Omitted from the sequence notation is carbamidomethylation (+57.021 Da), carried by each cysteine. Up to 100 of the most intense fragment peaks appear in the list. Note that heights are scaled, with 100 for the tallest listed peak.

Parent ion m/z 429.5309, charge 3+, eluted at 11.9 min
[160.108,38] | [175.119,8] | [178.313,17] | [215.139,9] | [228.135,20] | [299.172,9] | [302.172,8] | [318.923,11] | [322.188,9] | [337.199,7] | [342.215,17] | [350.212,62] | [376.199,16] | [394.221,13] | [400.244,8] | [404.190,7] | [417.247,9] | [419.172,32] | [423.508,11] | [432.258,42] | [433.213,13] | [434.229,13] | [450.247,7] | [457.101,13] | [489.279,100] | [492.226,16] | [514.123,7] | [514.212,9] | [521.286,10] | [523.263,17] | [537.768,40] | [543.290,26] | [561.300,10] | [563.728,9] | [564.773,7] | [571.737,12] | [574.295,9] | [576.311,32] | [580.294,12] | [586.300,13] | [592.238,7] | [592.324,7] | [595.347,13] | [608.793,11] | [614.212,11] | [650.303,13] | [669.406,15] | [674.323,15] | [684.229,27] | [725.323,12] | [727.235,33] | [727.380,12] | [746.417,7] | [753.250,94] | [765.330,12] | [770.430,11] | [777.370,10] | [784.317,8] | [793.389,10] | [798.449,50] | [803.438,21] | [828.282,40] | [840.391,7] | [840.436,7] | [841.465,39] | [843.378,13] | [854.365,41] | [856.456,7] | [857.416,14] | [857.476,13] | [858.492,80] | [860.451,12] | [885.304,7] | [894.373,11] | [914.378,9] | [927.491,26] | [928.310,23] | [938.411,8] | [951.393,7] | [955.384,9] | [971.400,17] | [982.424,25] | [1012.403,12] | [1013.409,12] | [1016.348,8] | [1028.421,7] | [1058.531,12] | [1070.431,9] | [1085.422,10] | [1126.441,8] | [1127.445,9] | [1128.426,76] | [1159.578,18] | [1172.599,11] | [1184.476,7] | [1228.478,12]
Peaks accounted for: 175.119 (y1 +R); 322.188 (y2 +F); 450.247 (y3 +Q); 434.229 (z3 +QFR); 650.303 (z5 +SE); 765.330 (z6 +D); 894.373 (z7 +E); 951.393 (z8 +G); 419.172 (b7^2); 337.199 (c2 +RY); 394.221 (c3 +G); 523.263 (c4 +E); 725.323 (c6 +DS); 854.365 (c7 +E); 982.424 (c8 +Q)
Sequences that fit:
1) RYGEDSEQFR (fairly high)
Mods: none | Theoretical neutral mass: 1285.5687 Da | Precursor mass error: +1.7 ppm | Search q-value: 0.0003 | Source protein: Renin receptor (ATP6AP2, O75787) | Organism: Homo sapiens | Order not fixed by the main ion series: R1-Y2

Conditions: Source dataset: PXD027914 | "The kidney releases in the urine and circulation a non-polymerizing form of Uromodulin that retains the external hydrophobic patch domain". This one is from Homo sapiens. The protein sample was treated with trypsin for digestion. These are EThcD spectra.